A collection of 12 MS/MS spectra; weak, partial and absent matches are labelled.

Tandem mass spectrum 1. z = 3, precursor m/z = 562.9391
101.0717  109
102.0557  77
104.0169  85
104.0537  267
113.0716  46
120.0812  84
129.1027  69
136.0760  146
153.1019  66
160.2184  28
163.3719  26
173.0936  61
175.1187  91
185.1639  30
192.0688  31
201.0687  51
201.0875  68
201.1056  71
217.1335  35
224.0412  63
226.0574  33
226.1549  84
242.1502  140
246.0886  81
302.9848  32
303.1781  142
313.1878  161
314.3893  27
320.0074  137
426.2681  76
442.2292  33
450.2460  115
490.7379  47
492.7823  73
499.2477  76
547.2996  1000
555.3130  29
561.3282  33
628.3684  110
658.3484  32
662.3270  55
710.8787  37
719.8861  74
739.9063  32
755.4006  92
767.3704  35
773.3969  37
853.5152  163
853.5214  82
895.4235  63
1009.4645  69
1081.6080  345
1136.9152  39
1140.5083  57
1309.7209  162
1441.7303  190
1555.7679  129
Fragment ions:
- 175.1187: y1+ +R
- 303.1781: y3+ +GA
- 450.2460: y4+ +F
- 547.2996: y5+ +P
- 662.3270: y6+ +D
- 1441.7303: y13+
- 1555.7679: y14+ +N
- 246.0886: b2+ +MN
- 1140.5083: b10+
- 101.0717: imm. Q
- 104.0537: imm. M
- 120.0812: imm. F
Best match: MNQLRDN[Ammonia-loss]GIDPFGAR 50%; else MNQ[Ammonia-loss]LRDNGIDPFGAR 20%; else other 30%
The doubt is over which residue is modified.

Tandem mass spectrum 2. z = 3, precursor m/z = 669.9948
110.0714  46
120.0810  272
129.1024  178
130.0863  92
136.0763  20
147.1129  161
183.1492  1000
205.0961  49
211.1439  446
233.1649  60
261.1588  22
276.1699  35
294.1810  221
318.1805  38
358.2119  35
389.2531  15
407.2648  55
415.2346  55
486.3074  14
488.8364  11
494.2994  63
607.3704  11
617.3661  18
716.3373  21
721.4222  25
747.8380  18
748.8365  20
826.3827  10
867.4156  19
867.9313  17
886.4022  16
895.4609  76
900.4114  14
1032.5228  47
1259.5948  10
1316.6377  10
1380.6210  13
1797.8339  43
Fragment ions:
- 147.1129: y1+ +K
- 294.1810: y2+ +F
- 407.2648: y3+ +L
- 494.2994: y4+ +S
- 607.3704: y5+ +L
- 721.4222: y6+ +N
- 895.4609: y7+ +C[+71.0371]
- 1032.5228: y8+ +H
- 1380.6210: y12+
- 747.8380: y13++ +N
- 1797.8339: y16+ +FGV
- 211.1439: b2+ +PL
- 358.2119: b3+ +F
- 415.2346: b4+ +G
- 129.1024: y1-H2O+
- 130.0863: y1-NH3+
- 276.1699: y2-H2O+
- 389.2531: y3-H2O+
- 1316.6377: y12-CH4SO+
- 748.8365: b14-H2O++
- 183.1492: a2+
- 205.0961: int. FG
- 233.1649: int. LF-CO
- 261.1588: int. LF
- 318.1805: int. LFG
- 110.0714: imm. H
- 120.0810: imm. F
Best match: PLFGVNGSGM[+15.9949]HC[+71.0371]NLSLFK 90%

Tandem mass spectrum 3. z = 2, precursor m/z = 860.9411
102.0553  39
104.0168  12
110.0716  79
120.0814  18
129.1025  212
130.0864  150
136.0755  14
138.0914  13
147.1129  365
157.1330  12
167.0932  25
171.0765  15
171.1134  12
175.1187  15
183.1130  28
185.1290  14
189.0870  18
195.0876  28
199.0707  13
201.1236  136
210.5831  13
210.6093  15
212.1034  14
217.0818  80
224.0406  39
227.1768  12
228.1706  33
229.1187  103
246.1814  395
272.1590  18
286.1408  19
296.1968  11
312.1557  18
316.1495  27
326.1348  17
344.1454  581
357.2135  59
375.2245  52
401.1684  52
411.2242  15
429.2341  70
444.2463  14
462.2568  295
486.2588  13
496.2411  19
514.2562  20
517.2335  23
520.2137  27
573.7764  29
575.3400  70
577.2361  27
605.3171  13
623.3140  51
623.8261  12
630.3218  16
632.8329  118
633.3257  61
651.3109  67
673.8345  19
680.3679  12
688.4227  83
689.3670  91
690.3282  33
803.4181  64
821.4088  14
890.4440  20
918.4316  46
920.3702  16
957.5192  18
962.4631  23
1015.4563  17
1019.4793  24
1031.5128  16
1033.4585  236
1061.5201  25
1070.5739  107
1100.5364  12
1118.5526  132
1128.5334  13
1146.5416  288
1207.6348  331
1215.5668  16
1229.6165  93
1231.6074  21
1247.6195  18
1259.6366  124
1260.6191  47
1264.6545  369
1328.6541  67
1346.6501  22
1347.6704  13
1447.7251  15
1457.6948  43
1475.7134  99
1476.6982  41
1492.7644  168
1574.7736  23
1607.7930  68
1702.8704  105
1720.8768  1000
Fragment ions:
- 147.1129: y1+ +K
- 246.1814: y2+ +V
- 375.2245: y3+ +E
- 462.2568: y4+ +S
- 575.3400: y5+ +I
- 688.4227: y6+ +L
- 1070.5739: y10+
- 1207.6348: y11+ +H
- 1264.6545: y12+ +G
- 632.8329: y12++
- 689.3670: y13++ +I
- 1492.7644: y14+ +D
- 1607.7930: y15+ +D
- 229.1187: b2+ +LD
- 344.1454: b3+ +D
- 514.2562: b5+ +IG
- 651.3109: b6+ +H
- 918.4316: b9+ +N[Ammonia-loss]GL
- 1033.4585: b10+ +D
- 517.2335: b10++
- 1146.5416: b11+ +L
- 573.7764: b11++
- 1259.6366: b12+ +I
- 630.3218: b12++
- 1346.6501: b13+ +S
- 673.8345: b13++
- 1475.7134: b14+ +E
- 1574.7736: b15+ +V
- 129.1025: y1-H2O+
- 130.0864: y1-NH3+
- 228.1706: y2-H2O+
- 357.2135: y3-H2O+
- 444.2463: y4-H2O+
- 1247.6195: y12-NH3+
- 623.8261: y12-H2O++
- 680.3679: y13-H2O++
- 326.1348: b3-H2O+
- 496.2411: b5-H2O+
- 1015.4563: b10-H2O+
- 1128.5334: b11-H2O+
- 1328.6541: b13-H2O+
- 1457.6948: b14-H2O+
- 201.1236: a2+
- 316.1495: a3+
- 486.2588: a5+
- 623.3140: a6+
- 890.4440: a9+
- 1118.5526: a11+
- 1720.8768: precursor+
- 167.0932: int. GH-CO
- 171.1134: int. IG
- 189.0870: int. SE-CO
- 195.0876: int. GH
- 199.0707: int. SE-H2O
- 217.0818: int. SE
- 227.1768: int. LI
- 286.1408: int. DIG
- 401.1684: int. DDIG
- 429.2341: int. DLIS
- 102.0553: imm. E
- 110.0716: imm. H
Best match: LDDIGHN[Ammonia-loss]GLDLISEVK 70%; else other 30%

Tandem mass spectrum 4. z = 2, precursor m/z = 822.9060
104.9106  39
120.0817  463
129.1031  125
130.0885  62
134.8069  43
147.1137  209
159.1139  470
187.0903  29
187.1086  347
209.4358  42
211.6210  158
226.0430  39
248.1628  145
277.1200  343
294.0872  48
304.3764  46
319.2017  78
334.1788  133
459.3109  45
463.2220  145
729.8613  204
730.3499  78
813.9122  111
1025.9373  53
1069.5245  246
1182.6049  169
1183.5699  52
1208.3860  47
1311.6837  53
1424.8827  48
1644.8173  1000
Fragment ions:
- 147.1137: y1+ +K
- 248.1628: y2+ +T
- 319.2017: y3+ +A
- 1069.5245: y10+
- 1182.6049: y11+ +I
- 729.8613: y13++ +FE
- 187.1086: b2+ +SV
- 334.1788: b3+ +F
- 463.2220: b4+ +E
- 129.1031: y1-H2O+
- 130.0885: y1-NH3+
- 159.1139: a2+
- 813.9122: precursor-H2O++
- 1644.8173: precursor+
- 277.1200: int. FE
- 120.0817: imm. F
Best match: SVFEISDEINGLATK plus a sodium ion in place of a proton (+21.982 Da), site not determined 90%

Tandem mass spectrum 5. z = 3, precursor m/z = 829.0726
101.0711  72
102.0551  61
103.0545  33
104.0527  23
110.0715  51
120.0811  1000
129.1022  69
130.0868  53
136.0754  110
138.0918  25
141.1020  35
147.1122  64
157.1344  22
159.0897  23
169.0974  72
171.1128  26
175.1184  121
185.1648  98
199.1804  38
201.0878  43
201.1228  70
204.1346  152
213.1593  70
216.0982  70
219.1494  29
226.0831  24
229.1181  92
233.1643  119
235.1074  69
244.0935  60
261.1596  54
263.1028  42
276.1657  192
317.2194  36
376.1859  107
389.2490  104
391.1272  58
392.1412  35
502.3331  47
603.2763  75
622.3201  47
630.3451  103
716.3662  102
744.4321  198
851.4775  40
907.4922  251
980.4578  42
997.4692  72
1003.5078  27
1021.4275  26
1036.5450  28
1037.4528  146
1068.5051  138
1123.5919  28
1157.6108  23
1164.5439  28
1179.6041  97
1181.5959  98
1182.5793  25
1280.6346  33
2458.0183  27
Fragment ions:
- 147.1122: y1+ +K
- 204.1346: y2+ +G
- 317.2194: y3+ +I
- 622.3201: y5+ +DW[Trp->Kynurenin]
- 997.4692: y8+ +NNF
- 1068.5051: y9+ +A
- 1181.5959: y10+ +I
- 261.1596: b2+ +FL
- 376.1859: b3+ +D
- 1037.4528: b9+
- 129.1022: y1-H2O+
- 130.0868: y1-NH3+
- 980.4578: y8-NH3+
- 716.3662: y13-NH3++
- 233.1643: a2+
- 141.1020: int. PA-CO
- 169.0974: int. PA
- 171.1128: int. AV
- 185.1648: int. VI-CO
- 201.0878: int. EA
- 201.1228: int. LD-CO
- 213.1593: int. VI
- 216.0982: int. EN-CO
- 226.0831: int. EN-H2O
- 229.1181: int. LD
- 235.1074: int. DF-CO
- 244.0935: int. EN
- 263.1028: int. DF
- 102.0551: imm. E
- 120.0811: imm. F
- 159.0897: imm. W
Best match: FLDFEAAENPAVIANNFDW[Trp->Kynurenin]IGK 40%; else other 60%

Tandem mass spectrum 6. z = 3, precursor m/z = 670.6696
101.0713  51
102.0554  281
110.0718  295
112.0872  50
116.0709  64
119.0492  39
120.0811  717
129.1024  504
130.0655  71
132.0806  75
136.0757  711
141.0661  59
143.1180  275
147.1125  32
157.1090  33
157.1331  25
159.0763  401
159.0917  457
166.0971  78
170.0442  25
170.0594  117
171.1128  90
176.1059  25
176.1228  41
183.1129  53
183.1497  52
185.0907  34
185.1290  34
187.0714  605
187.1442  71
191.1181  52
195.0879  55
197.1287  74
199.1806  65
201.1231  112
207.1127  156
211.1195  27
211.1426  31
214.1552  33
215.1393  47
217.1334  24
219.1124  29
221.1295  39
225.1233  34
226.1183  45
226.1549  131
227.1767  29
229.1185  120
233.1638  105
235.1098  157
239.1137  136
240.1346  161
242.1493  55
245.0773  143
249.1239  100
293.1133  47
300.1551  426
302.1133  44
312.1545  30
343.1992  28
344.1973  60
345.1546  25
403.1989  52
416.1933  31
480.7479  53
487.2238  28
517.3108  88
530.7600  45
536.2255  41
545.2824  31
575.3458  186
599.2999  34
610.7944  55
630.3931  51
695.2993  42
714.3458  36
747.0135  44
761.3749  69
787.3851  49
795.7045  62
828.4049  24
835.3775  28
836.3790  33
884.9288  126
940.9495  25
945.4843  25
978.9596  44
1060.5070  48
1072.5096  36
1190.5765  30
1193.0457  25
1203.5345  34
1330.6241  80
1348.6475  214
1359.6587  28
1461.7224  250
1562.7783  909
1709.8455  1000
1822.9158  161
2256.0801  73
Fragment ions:
- 575.3458: y4+
- 480.7479: y8++
- 545.2824: y9++ +E
- 610.7944: y10++ +M
- 1348.6475: y11+ +Q
- 1461.7224: y12+ +L
- 1562.7783: y13+ +T
- 1709.8455: y14+ +F
- 1822.9158: y15+ +L
- 187.0714: b2+ +DA
- 300.1551: b3+ +L
- 157.1090: y1-H2O+
- 1072.5096: y9-NH3+
- 1330.6241: y11-H2O+
- 159.0763: a2+
- 157.1331: int. AL-CO
- 185.1290: int. AL
- 187.1442: int. TL-CO
- 197.1287: int. TL-H2O
- 214.1552: int. LQ-CO
- 215.1393: int. TL
- 221.1295: int. FT-CO
- 242.1493: int. LQ
- 249.1239: int. FT
- 343.1992: int. TLQ
- 101.0713: imm. Q
- 102.0554: imm. E
- 112.0872: imm. R-NH3
- 120.0811: imm. F
Best match: DALFTLQMEQAADMLRR selected as M+1 99%
Modifications: none

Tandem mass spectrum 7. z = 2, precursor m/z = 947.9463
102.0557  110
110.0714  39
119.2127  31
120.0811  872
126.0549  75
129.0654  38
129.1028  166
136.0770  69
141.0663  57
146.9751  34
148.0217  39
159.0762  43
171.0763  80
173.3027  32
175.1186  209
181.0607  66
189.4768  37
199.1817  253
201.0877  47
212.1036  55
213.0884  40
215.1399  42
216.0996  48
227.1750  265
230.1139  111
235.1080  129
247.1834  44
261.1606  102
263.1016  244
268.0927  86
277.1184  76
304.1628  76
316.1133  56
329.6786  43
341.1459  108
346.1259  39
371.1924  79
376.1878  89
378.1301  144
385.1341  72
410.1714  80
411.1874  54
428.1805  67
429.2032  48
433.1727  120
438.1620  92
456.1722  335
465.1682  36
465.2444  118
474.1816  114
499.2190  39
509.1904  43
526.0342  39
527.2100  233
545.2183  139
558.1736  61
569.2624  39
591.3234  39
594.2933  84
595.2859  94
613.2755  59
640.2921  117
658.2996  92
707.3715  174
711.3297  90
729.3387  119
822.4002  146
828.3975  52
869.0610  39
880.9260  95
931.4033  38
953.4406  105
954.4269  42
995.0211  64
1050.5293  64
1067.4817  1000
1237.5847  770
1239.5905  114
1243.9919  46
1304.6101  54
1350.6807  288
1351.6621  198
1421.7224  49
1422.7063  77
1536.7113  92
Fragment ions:
- 175.1186: y1+ +R
- 465.2444: y3+ +FE[Methyl]
- 594.2933: y4+ +E
- 707.3715: y5+ +L
- 822.4002: y6+ +D
- 953.4406: y7+ +M
- 1067.4817: y8+ +N
- 1237.5847: y10+ +AV
- 1350.6807: y11+ +L
- 1421.7224: y12+ +A
- 1536.7113: y13+ +D
- 129.0654: b2+ +AG
- 230.1139: b3+ +T
- 474.1816: b5+ +ED
- 545.2183: b6+ +A
- 658.2996: b7+ +L
- 729.3387: b8+ +A
- 828.3975: b9+ +V
- 212.1036: b3-H2O+
- 341.1459: b4-H2O+
- 456.1722: b5-H2O+
- 527.2100: b6-H2O+
- 640.2921: b7-H2O+
- 711.3297: b8-H2O+
- 141.0663: int. GT-H2O
- 159.0762: int. GT
- 277.1184: int. EF
- 316.1133: int. EDA
- 346.1259: int. TED
- 371.1924: int. DALA
- 102.0557: imm. E
- 120.0811: imm. F
Best match: AGTEDALAVNMDLEFE[Methyl]R 65%; else AGTEDALAVNMDLE[Methyl]FER 15%; else other 20%
The doubt is over which residue is modified.

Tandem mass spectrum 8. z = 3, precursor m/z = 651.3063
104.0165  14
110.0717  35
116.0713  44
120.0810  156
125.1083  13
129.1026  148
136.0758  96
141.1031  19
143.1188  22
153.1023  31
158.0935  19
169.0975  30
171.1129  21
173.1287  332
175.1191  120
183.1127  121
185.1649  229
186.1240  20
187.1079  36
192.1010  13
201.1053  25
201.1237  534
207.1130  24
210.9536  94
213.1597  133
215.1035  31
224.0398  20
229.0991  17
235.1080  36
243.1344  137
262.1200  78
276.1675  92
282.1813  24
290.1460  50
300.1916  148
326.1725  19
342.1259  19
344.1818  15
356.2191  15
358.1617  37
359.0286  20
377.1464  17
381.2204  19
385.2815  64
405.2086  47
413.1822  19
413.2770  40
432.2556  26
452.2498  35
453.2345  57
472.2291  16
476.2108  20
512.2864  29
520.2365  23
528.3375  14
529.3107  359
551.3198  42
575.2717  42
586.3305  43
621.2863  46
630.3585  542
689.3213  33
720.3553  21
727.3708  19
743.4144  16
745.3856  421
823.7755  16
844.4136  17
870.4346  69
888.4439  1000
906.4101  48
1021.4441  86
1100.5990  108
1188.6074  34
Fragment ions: none
Best match: no peptide assigned

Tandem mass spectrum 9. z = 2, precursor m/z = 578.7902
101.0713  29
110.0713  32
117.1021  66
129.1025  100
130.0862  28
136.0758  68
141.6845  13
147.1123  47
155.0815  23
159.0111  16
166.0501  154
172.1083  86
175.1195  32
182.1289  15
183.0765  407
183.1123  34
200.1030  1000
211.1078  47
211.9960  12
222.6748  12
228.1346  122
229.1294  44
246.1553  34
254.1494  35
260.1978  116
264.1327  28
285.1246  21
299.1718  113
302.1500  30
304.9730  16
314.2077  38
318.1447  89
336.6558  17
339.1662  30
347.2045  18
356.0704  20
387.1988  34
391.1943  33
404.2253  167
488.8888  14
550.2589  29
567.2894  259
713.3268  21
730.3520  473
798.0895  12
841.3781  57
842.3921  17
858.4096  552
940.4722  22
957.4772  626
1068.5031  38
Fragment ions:
- 246.1553: y2+ +GR[Methyl]
- 347.2045: y3+ +T
- 404.2253: y4+ +G
- 567.2894: y5+ +Y
- 730.3520: y6+ +Y
- 858.4096: y7+ +Q
- 957.4772: y8+ +V
- 200.1030: b2+ +AQ
- 299.1718: b3+ +V
- 229.1294: y2-NH3+
- 387.1988: y4-NH3+
- 550.2589: y5-NH3+
- 713.3268: y6-NH3+
- 841.3781: y7-NH3+
- 1068.5031: y9-NH3+
- 183.0765: b2-NH3+
- 172.1083: a2+
- 228.1346: int. QV
- 101.0713: imm. Q
- 136.0758: imm. Y
Best match: AQVQYYGTGR[Methyl] 85%; else other 15%
Modifications: methylation on R10
Precursor error: -1.2 ppm

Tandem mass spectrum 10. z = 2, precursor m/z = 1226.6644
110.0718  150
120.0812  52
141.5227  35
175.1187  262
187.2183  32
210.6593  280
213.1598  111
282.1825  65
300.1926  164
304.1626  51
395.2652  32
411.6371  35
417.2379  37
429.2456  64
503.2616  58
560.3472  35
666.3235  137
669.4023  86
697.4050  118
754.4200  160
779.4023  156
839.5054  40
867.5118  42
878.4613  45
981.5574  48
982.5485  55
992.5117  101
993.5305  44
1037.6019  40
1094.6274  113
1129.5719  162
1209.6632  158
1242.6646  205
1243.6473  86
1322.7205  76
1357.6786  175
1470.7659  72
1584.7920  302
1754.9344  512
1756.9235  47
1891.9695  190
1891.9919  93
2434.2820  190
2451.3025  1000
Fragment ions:
- 175.1187: y1+ +R
- 304.1626: y2+ +E
- 503.2616: y4+ +QA
- 666.3235: y5+ +Y
- 779.4023: y6+ +I
- 878.4613: y7+ +V
- 992.5117: y8+ +N
- 1129.5719: y9+ +H
- 1242.6646: y10+ +L
- 1357.6786: y11+ +D
- 1470.7659: y12+ +I
- 1584.7920: y13+ +N
- 1754.9344: y15+ +GI
- 1891.9695: y16+ +H
- 213.1598: b2+ +VL
- 300.1926: b3+ +S
- 560.3472: b5+ +LF
- 697.4050: b6+ +H
- 754.4200: b7+ +G
- 867.5118: b8+ +I
- 981.5574: b9+ +N
- 1094.6274: b10+ +I
- 1209.6632: b11+ +D
- 1322.7205: b12+ +L
- 282.1825: b3-H2O+
- 395.2652: b4-H2O+
- 2451.3025: precursor+
- 110.0718: imm. H
- 120.0812: imm. F
Best match: VLSLFHGINIDLHNVIYQAER selected as M+1 99%
Modifications: none

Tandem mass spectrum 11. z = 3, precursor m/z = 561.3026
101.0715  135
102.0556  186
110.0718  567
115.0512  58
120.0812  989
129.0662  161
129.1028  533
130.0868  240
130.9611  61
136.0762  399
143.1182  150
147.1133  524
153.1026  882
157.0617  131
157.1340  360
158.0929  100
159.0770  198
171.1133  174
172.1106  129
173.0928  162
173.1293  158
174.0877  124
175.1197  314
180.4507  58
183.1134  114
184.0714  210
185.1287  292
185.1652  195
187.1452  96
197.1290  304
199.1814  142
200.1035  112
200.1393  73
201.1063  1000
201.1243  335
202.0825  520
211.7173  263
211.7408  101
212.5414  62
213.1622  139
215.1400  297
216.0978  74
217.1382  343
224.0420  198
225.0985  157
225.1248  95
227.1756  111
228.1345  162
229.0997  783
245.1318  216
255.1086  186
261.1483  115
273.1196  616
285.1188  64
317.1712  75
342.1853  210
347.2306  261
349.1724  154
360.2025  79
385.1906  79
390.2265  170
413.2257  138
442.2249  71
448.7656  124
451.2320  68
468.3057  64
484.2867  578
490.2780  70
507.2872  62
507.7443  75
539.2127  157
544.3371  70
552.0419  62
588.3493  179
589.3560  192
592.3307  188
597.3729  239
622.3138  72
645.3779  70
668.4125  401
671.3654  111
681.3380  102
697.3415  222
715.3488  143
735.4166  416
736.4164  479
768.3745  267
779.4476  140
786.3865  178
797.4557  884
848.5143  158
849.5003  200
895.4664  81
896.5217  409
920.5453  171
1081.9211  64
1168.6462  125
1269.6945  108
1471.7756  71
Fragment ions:
- 147.1133: y1+ +K
- 347.2306: y3+ +SL
- 484.2867: y4+ +H
- 597.3729: y5+ +I
- 668.4125: y6+ +A
- 797.4557: y7+ +E
- 896.5217: y8+ +V
- 448.7656: y8++
- 1168.6462: y12+
- 1269.6945: y13+ +T
- 229.0997: b2+ +PM
- 342.1853: b3+ +L
- 413.2257: b4+ +A
- 715.3488: b8+
- 786.3865: b9+ +A
- 129.1028: y1-H2O+
- 130.0868: y1-NH3+
- 779.4476: y7-H2O+
- 390.2265: y7-H2O++
- 697.3415: b8-H2O+
- 768.3745: b9-H2O+
- 201.1063: a2+
- 184.0714: int. GGS-H2O
- 202.0825: int. GGS
- 216.0978: int. TGG
- 273.1196: int. GGSA
- 451.2320: int. EAIH
- 102.0556: imm. E
- 110.0718: imm. H
Best match: PMLATGGSAVEAIHSLK 99%
Modifications: none
Precursor error: -0.5 ppm

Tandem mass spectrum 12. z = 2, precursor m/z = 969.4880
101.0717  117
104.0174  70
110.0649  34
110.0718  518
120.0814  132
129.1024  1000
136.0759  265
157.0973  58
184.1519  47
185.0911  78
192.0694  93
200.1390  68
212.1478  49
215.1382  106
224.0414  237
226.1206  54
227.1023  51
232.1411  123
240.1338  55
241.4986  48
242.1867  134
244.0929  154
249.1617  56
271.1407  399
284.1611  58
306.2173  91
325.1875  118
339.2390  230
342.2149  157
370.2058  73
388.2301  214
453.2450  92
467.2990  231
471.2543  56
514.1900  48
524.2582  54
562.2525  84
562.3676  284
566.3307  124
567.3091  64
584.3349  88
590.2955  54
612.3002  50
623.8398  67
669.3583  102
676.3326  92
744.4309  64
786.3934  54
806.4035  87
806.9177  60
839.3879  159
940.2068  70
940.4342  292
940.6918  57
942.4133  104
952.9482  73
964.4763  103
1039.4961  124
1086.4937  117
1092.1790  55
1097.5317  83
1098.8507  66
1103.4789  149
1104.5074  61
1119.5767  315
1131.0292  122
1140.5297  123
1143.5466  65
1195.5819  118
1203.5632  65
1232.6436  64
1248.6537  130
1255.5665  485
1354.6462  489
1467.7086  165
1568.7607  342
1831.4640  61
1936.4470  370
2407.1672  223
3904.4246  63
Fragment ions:
- 839.3879: y7+
- 940.4342: y8+ +T
- 1039.4961: y9+ +V
- 1140.5297: y10+ +T
- 1255.5665: y11+ +D
- 1354.6462: y12+ +V
- 1467.7086: y13+ +L
- 1568.7607: y14+ +T
- 157.0973: b2+ +VG
- 271.1407: b3+ +N
- 370.2058: b4+ +V
- 471.2543: b5+ +T
- 584.3349: b6+ +L
- 562.2525: y10-NH3++
- 453.2450: b5-H2O+
- 566.3307: b6-H2O+
- 567.3091: b6-NH3+
- 129.1024: a2+
- 342.2149: a4+
- 120.0814: imm. F
Best match: VGNVTLVDTVTGE[Methyl]ESEFK 30%; else VGNVTLVDTVTGEESE[Methyl]FK 30%; else VGNVTLVDTVTGEE[Methyl]SEFK 30%
The doubt is over which residue is modified.

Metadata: Sample species: Bacillus subtilis subsp. subtilis str. 168. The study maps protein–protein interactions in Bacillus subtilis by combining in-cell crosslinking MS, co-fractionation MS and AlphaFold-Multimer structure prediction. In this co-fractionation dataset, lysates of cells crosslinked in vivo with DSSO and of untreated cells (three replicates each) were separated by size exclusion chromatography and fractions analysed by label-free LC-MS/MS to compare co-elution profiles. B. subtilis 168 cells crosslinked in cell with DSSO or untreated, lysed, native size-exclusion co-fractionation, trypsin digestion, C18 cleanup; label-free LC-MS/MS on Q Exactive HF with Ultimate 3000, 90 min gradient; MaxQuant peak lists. Protein digestion was performed with trypsin.